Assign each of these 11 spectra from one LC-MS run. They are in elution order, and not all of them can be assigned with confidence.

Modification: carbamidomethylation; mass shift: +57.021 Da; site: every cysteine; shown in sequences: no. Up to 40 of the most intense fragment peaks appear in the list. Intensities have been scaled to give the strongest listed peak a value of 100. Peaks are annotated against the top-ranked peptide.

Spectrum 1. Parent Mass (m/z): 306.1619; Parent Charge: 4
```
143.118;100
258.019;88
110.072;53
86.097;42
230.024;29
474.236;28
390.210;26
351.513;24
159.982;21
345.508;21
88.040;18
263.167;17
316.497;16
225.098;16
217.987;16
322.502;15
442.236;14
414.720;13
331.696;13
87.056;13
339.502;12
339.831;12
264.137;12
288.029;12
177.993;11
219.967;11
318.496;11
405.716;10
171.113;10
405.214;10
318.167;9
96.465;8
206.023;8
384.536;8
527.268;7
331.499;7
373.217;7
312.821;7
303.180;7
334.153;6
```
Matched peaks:
86.097: L/I immonium
87.056: N immonium
110.072: H immonium
143.118: a2
171.113: b2
263.167: y4²⁺
331.696: y5²⁺
373.217: y6-CH4SO²⁺
405.214: y6²⁺
405.716: y6²⁺ M+1
Candidates, best first: {"GINQM(+15.99)HPRPR": "low, 60%", "other": "low, 40%"}

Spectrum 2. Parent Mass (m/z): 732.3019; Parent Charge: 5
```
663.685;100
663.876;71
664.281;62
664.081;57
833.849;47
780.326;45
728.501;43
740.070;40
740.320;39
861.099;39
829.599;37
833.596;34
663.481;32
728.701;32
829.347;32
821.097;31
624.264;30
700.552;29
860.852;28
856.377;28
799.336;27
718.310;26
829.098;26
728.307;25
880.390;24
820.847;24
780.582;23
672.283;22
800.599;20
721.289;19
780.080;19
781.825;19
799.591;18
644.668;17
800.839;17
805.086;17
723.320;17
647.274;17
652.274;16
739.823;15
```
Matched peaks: no ion series assigned
Candidates, best first: none found

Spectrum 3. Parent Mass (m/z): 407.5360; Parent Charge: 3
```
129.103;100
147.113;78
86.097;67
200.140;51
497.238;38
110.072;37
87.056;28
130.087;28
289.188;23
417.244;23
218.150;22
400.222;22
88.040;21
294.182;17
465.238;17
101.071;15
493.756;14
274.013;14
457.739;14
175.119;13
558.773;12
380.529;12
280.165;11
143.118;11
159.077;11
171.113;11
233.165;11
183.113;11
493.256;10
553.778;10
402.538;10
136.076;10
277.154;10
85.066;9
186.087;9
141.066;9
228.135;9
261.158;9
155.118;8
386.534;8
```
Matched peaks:
86.097: L/I immonium
87.056: a1
88.040: D immonium
101.071: Q immonium
129.103: y1-H2O
130.087: y1-NH3
147.113: y1
200.140: a2
218.150: y2
228.135: b2
289.188: y3
400.222: y4-NH3
417.244: y4
465.238: y9-CH4SO²⁺
497.238: y9²⁺
553.778: y10²⁺
Candidates, best first: {"NLKEDGM(+15.99)QAAK": "fairly high, 90%"}
Theoretical neutral mass: 1219.5867 Da

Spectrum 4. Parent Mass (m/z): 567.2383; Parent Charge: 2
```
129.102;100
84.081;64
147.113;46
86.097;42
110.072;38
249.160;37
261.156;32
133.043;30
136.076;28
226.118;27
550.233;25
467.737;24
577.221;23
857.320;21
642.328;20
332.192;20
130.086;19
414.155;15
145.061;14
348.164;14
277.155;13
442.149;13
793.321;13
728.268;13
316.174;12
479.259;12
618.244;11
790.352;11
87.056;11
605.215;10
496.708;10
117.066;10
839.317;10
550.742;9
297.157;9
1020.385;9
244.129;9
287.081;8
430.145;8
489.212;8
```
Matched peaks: no ion series assigned
Candidates, best first: unidentified

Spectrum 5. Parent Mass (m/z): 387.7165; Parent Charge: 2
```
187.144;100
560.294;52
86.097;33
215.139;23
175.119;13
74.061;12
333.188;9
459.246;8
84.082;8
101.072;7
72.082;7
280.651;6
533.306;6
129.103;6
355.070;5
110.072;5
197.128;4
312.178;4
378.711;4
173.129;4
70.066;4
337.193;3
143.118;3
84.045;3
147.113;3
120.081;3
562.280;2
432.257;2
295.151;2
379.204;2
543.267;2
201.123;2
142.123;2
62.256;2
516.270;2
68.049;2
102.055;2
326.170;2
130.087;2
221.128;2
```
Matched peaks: no ion series assigned
Candidates, best first: unknown

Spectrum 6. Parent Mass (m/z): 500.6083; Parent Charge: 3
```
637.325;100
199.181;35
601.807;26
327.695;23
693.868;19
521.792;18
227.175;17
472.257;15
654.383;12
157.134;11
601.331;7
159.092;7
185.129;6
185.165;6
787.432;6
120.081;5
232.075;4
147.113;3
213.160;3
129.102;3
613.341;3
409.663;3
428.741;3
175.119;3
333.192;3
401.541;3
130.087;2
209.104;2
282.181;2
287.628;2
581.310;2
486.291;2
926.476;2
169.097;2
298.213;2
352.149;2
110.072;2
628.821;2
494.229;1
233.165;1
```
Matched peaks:
157.134: internal-LA-CO
175.119: y1
185.129: internal-LA
199.181: a2
227.175: b2
232.075: internal-AC
298.213: b3
401.541: y11³⁺
428.741: y8²⁺
472.257: y9²⁺
521.792: y10²⁺
601.807: y11²⁺
613.341: y6
637.325: y12²⁺
693.868: y13²⁺
926.476: y9-NH3
Candidates, best first: {"LLACVSSRPGQVGR": "high, 98%"}
Theoretical neutral mass: 1498.8038 Da

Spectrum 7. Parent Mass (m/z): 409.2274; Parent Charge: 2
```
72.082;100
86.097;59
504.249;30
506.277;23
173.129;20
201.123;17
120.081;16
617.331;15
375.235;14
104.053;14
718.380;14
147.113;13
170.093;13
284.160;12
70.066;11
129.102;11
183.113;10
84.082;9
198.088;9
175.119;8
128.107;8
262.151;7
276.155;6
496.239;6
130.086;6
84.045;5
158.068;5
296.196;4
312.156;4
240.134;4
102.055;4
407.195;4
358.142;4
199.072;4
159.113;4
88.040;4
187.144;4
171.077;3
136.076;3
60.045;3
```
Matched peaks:
70.066: P immonium
72.082: V immonium
84.045: E-H2O immonium
84.082: K-NH3 immonium
86.097: L/I immonium
102.055: E immonium
104.053: M immonium
129.102: y1-H2O
130.086: y1-NH3
147.113: y1
173.129: a2
183.113: b2-H2O
201.123: b2
276.155: y2
296.196: b3-H2O
358.142: internal-PME
407.195: y3
504.249: y4
617.331: y5
718.380: y6
Candidates, best first: {"VTLPMEK": "high, 98%"}
Theoretical neutral mass: 816.4415 Da
Protein's organism: Pristionchus pacificus

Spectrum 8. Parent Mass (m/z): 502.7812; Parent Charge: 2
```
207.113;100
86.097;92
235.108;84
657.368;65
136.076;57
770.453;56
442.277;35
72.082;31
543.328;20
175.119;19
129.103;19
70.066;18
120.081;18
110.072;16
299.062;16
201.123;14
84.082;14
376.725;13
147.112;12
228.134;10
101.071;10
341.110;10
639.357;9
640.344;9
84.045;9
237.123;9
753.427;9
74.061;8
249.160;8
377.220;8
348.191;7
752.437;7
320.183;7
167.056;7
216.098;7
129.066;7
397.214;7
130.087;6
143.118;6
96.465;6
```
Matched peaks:
70.066: P immonium
72.082: V immonium
74.061: T immonium
86.097: L/I immonium
136.076: Y immonium
175.119: y1
207.113: a2
216.098: internal-NT
228.134: internal-LN
235.108: b2
320.183: y6-H2O²⁺
348.191: b3
376.725: y7-H2O²⁺
377.220: y7-NH3²⁺
442.277: y4
543.328: y5
639.357: y6-H2O
640.344: y6-NH3
657.368: y6
752.437: y7-H2O
753.427: y7-NH3
770.453: y7
Candidates, best first: {"AYLNTPAVR": "fairly high, 90%"}
Theoretical neutral mass: 1003.5451 Da
Protein's organism: Pristionchus pacificus

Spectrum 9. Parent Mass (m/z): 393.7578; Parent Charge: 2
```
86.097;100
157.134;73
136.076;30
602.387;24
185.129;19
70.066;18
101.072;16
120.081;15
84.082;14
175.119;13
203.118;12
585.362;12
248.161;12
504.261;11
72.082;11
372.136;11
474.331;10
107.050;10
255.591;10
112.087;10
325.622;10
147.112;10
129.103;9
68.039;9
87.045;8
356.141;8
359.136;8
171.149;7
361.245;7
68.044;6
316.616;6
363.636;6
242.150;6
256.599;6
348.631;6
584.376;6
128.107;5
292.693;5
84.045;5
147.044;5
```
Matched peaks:
84.045: Q-NH3 immonium
84.082: K-NH3 immonium
86.097: L/I immonium
101.072: Q immonium
129.103: y1-H2O
147.112: y1
157.134: a2
185.129: b2
242.150: internal-LQ
248.161: y2
292.693: y5-H2O²⁺
361.245: y3
474.331: y4
584.376: y5-H2O
585.362: y5-NH3
602.387: y5
Candidates, best first: {"ALQLLTK": "fairly high, 90%"}
Theoretical neutral mass: 785.5011 Da

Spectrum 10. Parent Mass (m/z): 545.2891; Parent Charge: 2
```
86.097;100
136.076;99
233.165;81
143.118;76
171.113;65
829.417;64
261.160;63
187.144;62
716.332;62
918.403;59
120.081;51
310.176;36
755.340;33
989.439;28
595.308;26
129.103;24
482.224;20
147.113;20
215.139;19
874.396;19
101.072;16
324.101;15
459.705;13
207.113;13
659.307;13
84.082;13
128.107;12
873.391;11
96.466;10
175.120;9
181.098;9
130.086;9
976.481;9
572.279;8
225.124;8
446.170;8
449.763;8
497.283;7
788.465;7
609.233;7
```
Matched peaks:
86.097: L/I immonium
120.081: F immonium
175.120: y1
233.165: a2
261.160: b2
572.279: y6
659.307: y7
716.332: y8
829.417: y9
976.481: y10
Candidates, best first: {"LFLGSGEGGPR": "fairly high, 95%"}
Theoretical neutral mass: 1088.5615 Da
Protein's organism: Pristionchus pacificus
Likely interfering peptide: VAYCLGDYK (2+), giving y1 147.113, b2 171.113, y2 310.176, y4 482.224, y5 595.308, y6 755.340, y7 918.403, y8 989.439

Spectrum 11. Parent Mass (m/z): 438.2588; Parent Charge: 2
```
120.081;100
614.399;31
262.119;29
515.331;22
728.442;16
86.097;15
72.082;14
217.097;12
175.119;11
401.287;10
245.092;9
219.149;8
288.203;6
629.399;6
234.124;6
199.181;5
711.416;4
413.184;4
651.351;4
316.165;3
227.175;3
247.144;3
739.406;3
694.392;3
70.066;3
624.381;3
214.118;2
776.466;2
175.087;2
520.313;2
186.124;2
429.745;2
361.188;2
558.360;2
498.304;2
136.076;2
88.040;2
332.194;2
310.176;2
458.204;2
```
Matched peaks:
72.082: V immonium
86.097: L/I immonium
120.081: F immonium
175.119: y1
186.124: internal-NV-CO
199.181: internal-LL-CO
214.118: internal-NV
227.175: internal-LL
234.124: a2
245.092: b2-NH3
262.119: b2
288.203: y2
361.188: b3
401.287: y3
429.745: precursor-NH3²⁺
458.204: b4-NH3
498.304: y4-NH3
515.331: y4
614.399: y5
711.416: y6-NH3
728.442: y6
Candidates, best first: {"FNVNLLR": "high, 98%"}
Theoretical neutral mass: 874.5025 Da
Protein's organism: Pristionchus pacificus
Likely interfering peptide: VFALLAGGK (2+), giving b2 247.144, y4 332.194, y6 558.360, y7 629.399, y8 776.466

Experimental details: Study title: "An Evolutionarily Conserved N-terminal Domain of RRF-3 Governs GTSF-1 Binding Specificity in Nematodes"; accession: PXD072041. The study covers Caenorhabditis briggsae and Pristionchus pacificus. The study tests whether the nematode GTSF-1 binds the RNA-dependent RNA polymerase RRF-3, rather than PIWI, across nematode species, and maps the binding domain. Immunoprecipitation with mass spectrometry of GTSF-1 from gravid adult lysates of C. briggsae and P. pacificus was compared with rabbit IgG control pull-downs or gtsf-1 deletion animals, with 4 biological replicates. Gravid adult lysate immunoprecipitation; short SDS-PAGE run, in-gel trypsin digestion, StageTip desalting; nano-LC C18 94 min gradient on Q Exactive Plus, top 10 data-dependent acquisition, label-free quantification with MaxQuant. Protease: trypsin. The measurements used Q Exactive Plus as the mass spectrometer and HCD for fragmentation.